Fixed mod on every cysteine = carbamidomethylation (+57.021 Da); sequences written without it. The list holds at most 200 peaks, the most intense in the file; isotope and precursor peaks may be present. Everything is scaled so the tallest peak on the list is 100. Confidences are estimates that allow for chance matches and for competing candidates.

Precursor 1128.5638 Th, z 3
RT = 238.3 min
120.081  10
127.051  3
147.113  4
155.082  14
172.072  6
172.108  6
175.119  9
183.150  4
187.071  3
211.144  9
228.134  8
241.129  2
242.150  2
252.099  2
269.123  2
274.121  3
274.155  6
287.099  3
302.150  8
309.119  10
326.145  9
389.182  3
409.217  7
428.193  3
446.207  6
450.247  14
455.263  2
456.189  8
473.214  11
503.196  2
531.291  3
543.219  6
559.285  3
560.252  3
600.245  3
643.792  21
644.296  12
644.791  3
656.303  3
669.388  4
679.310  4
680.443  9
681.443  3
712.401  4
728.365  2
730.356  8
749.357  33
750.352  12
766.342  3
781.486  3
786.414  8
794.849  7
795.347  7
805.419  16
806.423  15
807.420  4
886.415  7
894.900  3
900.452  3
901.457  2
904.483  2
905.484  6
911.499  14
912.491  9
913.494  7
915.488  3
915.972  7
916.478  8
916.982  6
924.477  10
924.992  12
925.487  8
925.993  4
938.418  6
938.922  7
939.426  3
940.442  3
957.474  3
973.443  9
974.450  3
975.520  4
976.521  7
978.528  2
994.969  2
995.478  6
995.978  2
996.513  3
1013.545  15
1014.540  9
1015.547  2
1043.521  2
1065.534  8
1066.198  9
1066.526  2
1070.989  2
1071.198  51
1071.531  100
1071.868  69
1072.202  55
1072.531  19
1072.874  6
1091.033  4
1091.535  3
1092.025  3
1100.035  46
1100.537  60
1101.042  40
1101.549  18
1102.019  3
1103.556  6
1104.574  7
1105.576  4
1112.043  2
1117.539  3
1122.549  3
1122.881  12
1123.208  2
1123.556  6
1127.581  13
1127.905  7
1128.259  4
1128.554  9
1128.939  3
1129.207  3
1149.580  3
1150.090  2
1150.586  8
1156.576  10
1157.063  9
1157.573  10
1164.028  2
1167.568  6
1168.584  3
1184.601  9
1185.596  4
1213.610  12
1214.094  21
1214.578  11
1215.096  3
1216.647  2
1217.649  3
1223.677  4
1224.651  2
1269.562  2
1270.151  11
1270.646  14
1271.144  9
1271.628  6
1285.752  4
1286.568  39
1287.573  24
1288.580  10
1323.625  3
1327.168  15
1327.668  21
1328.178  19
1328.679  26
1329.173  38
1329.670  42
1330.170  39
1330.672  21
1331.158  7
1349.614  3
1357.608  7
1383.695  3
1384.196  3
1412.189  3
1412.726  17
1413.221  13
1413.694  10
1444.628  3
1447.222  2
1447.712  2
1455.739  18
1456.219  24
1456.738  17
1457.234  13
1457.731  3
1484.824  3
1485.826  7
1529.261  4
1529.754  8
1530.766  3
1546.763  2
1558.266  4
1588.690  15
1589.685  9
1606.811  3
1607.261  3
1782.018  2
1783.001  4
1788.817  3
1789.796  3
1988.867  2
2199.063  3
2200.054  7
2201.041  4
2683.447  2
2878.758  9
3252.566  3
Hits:
1. GNPGFSGLNLNIPILSSLGSSAPSESHPSDFQR at M+1 90%
Explained intensity: 58%
Source protein: Regulation of nuclear pre-mRNA domain-containing protein 2 (RPRD2, Q5VT52)
Organism: Homo sapiens
Marked peaks: [(120.081, "imm. F"), (155.082, "int. PG"), (172.072, "b2"), (175.119, "y1"), (183.150, "int. IP-28"), (211.144, "int. IP"), (228.134, "int. LN"), (241.129, "a3"), (252.099, "b3-17"), (269.123, "b3"), (302.150, "int. PGF"), (309.119, "b4-17"), (326.145, "b4"), (389.182, "int. PGFS"), (450.247, "y3"), (455.263, "int. LNLN"), (456.189, "b5-17"), (473.214, "b5"), (543.219, "b6-17"), (559.285, "int. PGFSGL"), (560.252, "b6"), (600.245, "b7-17"), (643.792, "y11^2"), (644.296, "y11^2+i"), (679.310, "y12^2"), (730.356, "b8"), (749.357, "y6"), (766.342, "y14^2"), (794.849, "y15^2"), (795.347, "y15^2+i"), (886.415, "y7"), (894.900, "y17^2"), (938.418, "y18^2"), (938.922, "y18^2+i"), (939.426, "y18^2+2i"), (940.442, "b10-17"), (957.474, "b10"), (973.443, "y8"), (974.450, "y8+i"), (994.969, "y19^2"), (995.478, "y19^2+i"), (995.978, "y19^2+2i"), (1071.198, "y31^3"), (1071.531, "y31^3+i"), (1071.868, "y31^3+2i"), (1072.202, "y31^3+3i"), (1091.033, "y21-18^2"), (1091.535, "y21-18^2+i"), (1100.035, "y21^2"), (1100.537, "y21^2+i"), (1101.042, "y21^2+2i"), (1101.549, "y21^2+3i"), (1122.549, "precursor-17^3"), (1122.881, "precursor-17^3+i"), (1123.208, "precursor-17^3+2i"), (1156.576, "y22^2"), (1167.568, "b12-17"), (1184.601, "b12"), (1185.596, "b12+i"), (1213.610, "y23^2"), (1269.562, "y11-17"), (1270.151, "y24^2"), (1270.646, "y24^2+i"), (1271.144, "y24^2+2i"), (1286.568, "y11"), (1287.573, "y11+i"), (1288.580, "y11+2i"), (1327.168, "y25^2"), (1327.668, "y25^2+i"), (1328.178, "y25^2+2i"), (1328.679, "y25^2+3i"), (1357.608, "y12"), (1383.695, "y26^2"), (1384.196, "y26^2+i"), (1412.189, "y27^2"), (1444.628, "y13"), (1447.222, "y28-17^2"), (1447.712, "y28-17^2+i"), (1455.739, "y28^2"), (1529.261, "y29^2"), (1529.754, "y29^2+i"), (1588.690, "y15"), (1589.685, "y15+i"), (1788.817, "y17"), (2199.063, "y21"), (2200.054, "y21+i"), (2201.041, "y21+2i")]

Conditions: The sample material stems from Homo sapiens. Sample conditions: material: cell line; strain: TOV112DR. For digestion, trypsin was used. Fragmentation was carried out by HCD.